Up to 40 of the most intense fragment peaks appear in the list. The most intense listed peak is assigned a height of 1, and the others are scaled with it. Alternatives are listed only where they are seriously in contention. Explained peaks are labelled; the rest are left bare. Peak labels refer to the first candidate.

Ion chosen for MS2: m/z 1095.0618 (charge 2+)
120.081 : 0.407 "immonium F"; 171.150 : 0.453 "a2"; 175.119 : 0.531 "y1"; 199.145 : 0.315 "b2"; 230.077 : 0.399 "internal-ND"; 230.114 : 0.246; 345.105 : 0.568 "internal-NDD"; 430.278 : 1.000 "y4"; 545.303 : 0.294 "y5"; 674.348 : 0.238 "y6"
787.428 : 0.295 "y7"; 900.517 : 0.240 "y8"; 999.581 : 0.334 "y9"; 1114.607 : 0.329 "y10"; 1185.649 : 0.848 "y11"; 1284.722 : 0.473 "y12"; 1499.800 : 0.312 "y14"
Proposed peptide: VVNDDFSQVADVLLEDGVVR
ID confidence: 99%
Other contenders: nothing close
Chemical formula: C95H153N25O34 | Monoisotopic mass: 2188.1012 Da | Error: +3.6 ppm | Intensity explained: 97% | Bond coverage: 12 of 19 | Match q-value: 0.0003 | Protein match: Dihydropyrimidinase (DPYS, A0A9L0RAI7)

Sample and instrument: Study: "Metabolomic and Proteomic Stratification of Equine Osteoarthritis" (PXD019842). Source organism: Equus caballus. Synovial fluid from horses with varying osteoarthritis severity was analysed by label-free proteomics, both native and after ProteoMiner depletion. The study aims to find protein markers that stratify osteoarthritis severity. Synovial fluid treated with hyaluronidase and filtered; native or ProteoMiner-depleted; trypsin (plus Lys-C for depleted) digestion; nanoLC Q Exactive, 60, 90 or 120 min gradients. Sample details: material: synovial fluid; extract: native (no depletion). The digestion used trypsin. The data come from Q Exactive.